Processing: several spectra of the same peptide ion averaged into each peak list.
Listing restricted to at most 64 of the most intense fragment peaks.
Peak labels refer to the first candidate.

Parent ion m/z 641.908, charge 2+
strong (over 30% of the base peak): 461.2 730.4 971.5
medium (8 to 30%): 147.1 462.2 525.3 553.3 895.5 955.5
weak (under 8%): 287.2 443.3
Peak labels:
y1: 147.1
y5-H2O: 443.3
y5: 461.2
y5 iso1: 462.2
a5: 525.3
b5: 553.3
y8: 730.4
y10: 971.5
Sequence: LVVQLVAVGSGIK (0.90)
PTMs: none
Molecular formula: C59H107N15O16
Calculated monoisotopic mass: 1281.8020 Da
Bond coverage: 4 of 12
Stretches of unproven order: L1-V3, Q4-L5, V6-V8, G9-I12

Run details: This one is from Zea mays. The fragmentation method was HCD. Fragments were measured at unit resolution, so match them within 0.5 m/z.